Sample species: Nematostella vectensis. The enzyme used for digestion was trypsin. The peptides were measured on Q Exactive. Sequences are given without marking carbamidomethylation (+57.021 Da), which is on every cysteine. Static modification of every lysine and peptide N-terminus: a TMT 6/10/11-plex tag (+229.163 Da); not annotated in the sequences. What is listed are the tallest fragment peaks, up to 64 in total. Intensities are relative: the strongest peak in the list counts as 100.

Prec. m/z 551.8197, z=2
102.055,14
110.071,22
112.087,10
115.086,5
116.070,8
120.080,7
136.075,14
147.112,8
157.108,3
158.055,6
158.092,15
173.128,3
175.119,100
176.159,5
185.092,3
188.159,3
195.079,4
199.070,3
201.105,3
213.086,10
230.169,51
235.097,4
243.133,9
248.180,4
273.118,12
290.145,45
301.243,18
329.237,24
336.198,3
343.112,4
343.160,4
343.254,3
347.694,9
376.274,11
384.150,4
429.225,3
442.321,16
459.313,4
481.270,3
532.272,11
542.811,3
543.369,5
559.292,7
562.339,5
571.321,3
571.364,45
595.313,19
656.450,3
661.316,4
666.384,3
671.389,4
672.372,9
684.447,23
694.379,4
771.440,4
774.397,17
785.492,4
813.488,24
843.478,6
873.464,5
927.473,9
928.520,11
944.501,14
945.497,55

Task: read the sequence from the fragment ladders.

Precursor m/z 551.8197, charge 2+, neutral mass 1101.625 Da.

Series: y; read from: C-terminus; start: water plus a proton (19.018):
y1 175.119: +156.101 = R
y2 290.145: +115.026 = D
y4 532.272: +242.127 = a gap, perhaps E + L/I
y5 661.316: +129.044 = E
y6 774.397: +113.081 = L/I
Interval from the last y ion to the full peptide (MH+): 328.24 = V with the terminal +229.16

b-ion ladder, read starting at the N-terminus, from a single proton (1.007):
b1 329.237: +328.230 = V with the terminal +229.16
b2 442.321: +113.084 = L/I
b3 571.364: +129.043 = E
b4 684.447: +113.083 = L/I
b5 813.488: +129.041 = E
b6 928.520: +115.032 = D
MH+ less water exceeds the last b ion by 156.10, corresponding to R

The peptide assignment is VLELEDR, for which the calculated mass is 1101.623 Da. The steps do not tell L from I, so the letters chosen there are not shown by the ladders.

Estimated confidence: firm
Fragment matches: immonium E = 102.055; immonium R-17 = 112.087; y1-18 = 157.108; y1-17 = 158.092; y1 = 175.119; tag ion = 230.169; internal LE = 243.133; y2-17 = 273.118; y2 = 290.145; a1 = 301.243; b1 = 329.237; b2 = 442.321; y4 = 532.272; prec-18(2+) = 542.811; a3 = 543.369; b3 = 571.364; a4 = 656.450; y5 = 661.316; b4 = 684.447; y6 = 774.397; a5 = 785.492; b5 = 813.488; b6 = 928.520